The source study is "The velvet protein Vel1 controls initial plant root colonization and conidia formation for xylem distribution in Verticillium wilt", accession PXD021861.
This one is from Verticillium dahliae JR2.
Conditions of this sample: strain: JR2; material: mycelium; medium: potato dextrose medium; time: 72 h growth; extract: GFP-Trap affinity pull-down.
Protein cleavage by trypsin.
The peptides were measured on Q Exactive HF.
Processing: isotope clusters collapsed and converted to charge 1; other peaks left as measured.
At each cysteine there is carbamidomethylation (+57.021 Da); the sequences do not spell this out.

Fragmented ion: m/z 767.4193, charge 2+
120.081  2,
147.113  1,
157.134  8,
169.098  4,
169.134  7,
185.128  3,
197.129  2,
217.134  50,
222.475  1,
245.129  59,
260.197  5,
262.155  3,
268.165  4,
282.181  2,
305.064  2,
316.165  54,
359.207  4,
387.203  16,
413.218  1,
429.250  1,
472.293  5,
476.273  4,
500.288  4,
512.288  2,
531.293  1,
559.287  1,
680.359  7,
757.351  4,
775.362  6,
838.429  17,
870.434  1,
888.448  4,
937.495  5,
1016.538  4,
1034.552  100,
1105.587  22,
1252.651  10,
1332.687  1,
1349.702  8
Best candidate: ALPFAPVASGFSEIK (firm, 99%)
Chemical formula: C73H112N16O20 | Theoretical neutral mass: 1532.8239 Da | Explained intensity: 91% | From protein: 60S ribosomal protein L13 (BJF96_g9689, A0A2J8E699) | Measured neutral mass: 1532.824 Da | Order not fixed by the main ion series: A1-L2, A8-S9, G10-F11, S12-E13
Interpreted peaks: 120.08 [immonium F]; 147.11 [y1]; 157.13 [a2]; 169.10 [internal-AP]; 169.13 [internal-PV-CO]; 185.13 [b2]; 197.13 [internal-PV]; 217.13 [internal-PF-CO]; 245.13 [internal-PF]; 260.20 [y2]; 268.17 [internal-APV]; 282.18 [b3]; 316.17 [internal-PFA]; 413.22 [internal-PFAP]; 429.25 [b4]; 472.29 [a5]; 476.27 [y4]; 500.29 [b5]; 512.29 [internal-PFAPV]; 559.29 [internal-PVASGF]; 680.36 [y6]; 838.43 [y8]; 937.50 [y9]; 1016.54 [y10-H2O]; 1034.55 [y10]; 1105.59 [y11]; 1252.65 [y12]; 1332.69 [y13-NH3]; 1349.70 [y13]